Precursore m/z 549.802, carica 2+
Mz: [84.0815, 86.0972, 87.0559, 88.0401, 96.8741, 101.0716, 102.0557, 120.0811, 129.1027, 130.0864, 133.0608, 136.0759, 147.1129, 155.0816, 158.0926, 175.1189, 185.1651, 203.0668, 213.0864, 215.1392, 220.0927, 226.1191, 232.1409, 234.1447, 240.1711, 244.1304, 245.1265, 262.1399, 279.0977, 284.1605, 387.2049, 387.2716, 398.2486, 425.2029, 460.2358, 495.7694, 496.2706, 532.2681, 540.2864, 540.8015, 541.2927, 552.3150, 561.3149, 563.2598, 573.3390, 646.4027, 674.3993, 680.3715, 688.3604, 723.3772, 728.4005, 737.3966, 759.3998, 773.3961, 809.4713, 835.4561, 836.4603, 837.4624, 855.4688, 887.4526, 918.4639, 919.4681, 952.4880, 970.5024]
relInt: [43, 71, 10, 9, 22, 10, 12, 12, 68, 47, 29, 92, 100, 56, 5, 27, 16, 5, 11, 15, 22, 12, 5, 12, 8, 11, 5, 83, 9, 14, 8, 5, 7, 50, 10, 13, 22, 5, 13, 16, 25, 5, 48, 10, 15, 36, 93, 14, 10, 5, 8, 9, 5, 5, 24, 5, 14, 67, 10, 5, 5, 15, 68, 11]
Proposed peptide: RALGYIYDK
Assignment confidence: near certain, 99%
PTMs: none | Chemical formula: C51H79N13O14 | Calculated mass: 1097.5869 Da | Explained intensity: 64% | Observed mass: 1097.589 Da | Residues whose order the peaks leave open: R1-G4
Ions assigned:
84.0815 → imm. K-NH3
86.0972 → imm. L/I
88.0401 → imm. D
129.1027 → y1-H2O
130.0864 → y1-NH3
136.0759 → imm. Y
147.1129 → y1
244.1304 → y2-H2O
262.1399 → y2
279.0977 → internal YD
398.2486 → b4
425.2029 → y3
540.8015 → p-H2O++
541.2927 → p-NH3++
561.3149 → b5
646.4027 → a6
674.3993 → b6
809.4713 → a7
837.4624 → b7
952.4880 → b8

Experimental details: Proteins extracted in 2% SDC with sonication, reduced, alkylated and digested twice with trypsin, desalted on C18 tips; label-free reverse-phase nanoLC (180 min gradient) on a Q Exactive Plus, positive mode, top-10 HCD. The sample: organism: Synechococcus; treatment: cyanophage infection. Digestion was done with trypsin. Fragmentation technique: HCD.